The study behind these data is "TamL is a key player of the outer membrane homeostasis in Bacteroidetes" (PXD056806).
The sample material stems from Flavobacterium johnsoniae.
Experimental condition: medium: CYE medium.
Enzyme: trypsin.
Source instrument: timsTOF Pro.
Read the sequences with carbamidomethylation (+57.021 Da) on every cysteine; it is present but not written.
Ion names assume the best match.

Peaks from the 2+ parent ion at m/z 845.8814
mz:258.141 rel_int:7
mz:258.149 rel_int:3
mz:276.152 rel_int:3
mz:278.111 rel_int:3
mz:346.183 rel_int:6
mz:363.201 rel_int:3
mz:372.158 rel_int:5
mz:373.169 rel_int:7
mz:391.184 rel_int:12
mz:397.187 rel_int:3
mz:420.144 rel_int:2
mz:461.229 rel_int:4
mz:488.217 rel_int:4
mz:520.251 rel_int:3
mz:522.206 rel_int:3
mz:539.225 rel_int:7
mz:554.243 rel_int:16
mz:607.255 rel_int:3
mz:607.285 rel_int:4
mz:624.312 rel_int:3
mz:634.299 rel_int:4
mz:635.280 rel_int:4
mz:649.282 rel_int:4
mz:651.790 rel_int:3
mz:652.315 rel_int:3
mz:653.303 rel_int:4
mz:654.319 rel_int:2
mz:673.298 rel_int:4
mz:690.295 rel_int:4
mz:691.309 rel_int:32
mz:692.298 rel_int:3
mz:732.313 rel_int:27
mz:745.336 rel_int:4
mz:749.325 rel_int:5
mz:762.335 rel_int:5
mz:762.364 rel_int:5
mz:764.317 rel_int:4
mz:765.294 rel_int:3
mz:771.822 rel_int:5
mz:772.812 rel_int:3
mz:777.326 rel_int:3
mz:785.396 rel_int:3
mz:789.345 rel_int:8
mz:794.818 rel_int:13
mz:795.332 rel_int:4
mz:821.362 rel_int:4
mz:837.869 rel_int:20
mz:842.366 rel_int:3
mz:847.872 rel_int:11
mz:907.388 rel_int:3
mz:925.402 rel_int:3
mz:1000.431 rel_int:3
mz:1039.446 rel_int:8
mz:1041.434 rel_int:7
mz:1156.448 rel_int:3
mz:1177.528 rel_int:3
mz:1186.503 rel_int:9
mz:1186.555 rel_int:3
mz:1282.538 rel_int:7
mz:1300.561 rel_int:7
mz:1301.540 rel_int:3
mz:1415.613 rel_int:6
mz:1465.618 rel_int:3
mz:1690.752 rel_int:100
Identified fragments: {"276.152": "y2", "391.184": "y3", "554.243": "y4", "691.309": "y5", "762.335": "y6", "925.402": "y7", "1039.446": "y8", "1186.503": "y9", "732.313": "y11(2+)", "789.345": "y12(2+)", "652.315": "b5", "1300.561": "b10", "1415.613": "b11", "772.812": "b12(2+)", "258.149": "y2-H2O", "373.169": "y3-H2O", "673.298": "y5-H2O", "907.388": "y7-H2O", "488.217": "b4-NH3", "634.299": "b5-H2O", "635.280": "b5-NH3", "749.325": "b6-NH3", "1282.538": "b10-H2O", "764.317": "b12-NH3(2+)", "363.201": "a3", "624.312": "a5", "1690.752": "precursor", "278.111": "NY internal", "539.225": "NYNF internal"}
Putative peptide: LNYNFNYAHYDEK
Reliability: near certain
Calculated mass: 1689.7423 Da
Mass error: +3.5 ppm
Intensity explained: 65%
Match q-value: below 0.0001
Source protein: TonB-linked outer membrane protein, SusC/RagA family (SAMN05444388_103166, A0A1M5KPX7)
Residues: 339-351
Observed mass: 1689.748 Da
Residues the ladder does not order: Y3-N4